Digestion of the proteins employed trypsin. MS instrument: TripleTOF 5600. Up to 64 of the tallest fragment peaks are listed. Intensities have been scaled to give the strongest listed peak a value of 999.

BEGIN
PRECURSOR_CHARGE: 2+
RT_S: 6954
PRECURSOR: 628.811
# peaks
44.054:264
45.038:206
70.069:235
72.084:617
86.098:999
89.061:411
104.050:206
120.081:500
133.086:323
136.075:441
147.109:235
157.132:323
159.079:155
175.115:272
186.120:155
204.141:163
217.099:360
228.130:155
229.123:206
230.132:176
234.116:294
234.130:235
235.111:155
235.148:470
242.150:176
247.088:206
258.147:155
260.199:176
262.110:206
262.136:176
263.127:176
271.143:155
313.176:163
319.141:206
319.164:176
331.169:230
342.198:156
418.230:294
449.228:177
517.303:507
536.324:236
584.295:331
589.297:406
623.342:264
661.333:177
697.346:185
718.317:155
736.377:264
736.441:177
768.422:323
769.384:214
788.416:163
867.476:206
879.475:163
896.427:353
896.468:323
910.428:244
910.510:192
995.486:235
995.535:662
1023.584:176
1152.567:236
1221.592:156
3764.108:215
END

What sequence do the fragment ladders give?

At charge 2+, a precursor m/z of 628.811 gives a neutral mass of 1255.607 Da.

y series from the C-terminal end, starting value H2O + H+ (19.018):
y1 147.109: +128.091 = K
y2 260.199: +113.090 = L/I
y4 536.324: +276.125 = maybe E + F; order not shown
y5 623.342: +87.018 = S
y6 736.441: +113.099 = L/I
y7 867.476: +131.035 = M
y(n) 995.535: +128.059 = maybe Q, or A + G; order not shown
Taking the last y ion from MH+ leaves 261.08 = maybe M(+15.99) + N; order not shown

The b ladder begins at 1.007 (a proton) and is read from the N-terminus:
b2 262.110: +261.103 = maybe F + N; order not shown
b3 319.141: +57.031 = G

Joining the ladders at b 319.141 and y 867.476: 71.00 = A

The steps fix <261.103>GAMLS<276.125>LK, where a mass stands for residues that they leave open. I and L are not distinguished.

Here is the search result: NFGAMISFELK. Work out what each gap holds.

- NF: calculated 261.111, observed 261.103
- FE: calculated 276.111, observed 276.125
Calculated mass 1255.627 Da; observed 1255.607 Da.

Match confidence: high
Peak annotations: 147.109 (y1) | 260.199 (y2) | 536.324 (y4) | 623.342 (y5) | 736.441 (y6) | 867.476 (y7) | 995.535 (y9) | 262.110 (b2) | 319.141 (b3) | 234.130 (a2) | 86.098 (imm(L/I)) | 104.050 (imm(M)) | 120.081 (imm(F))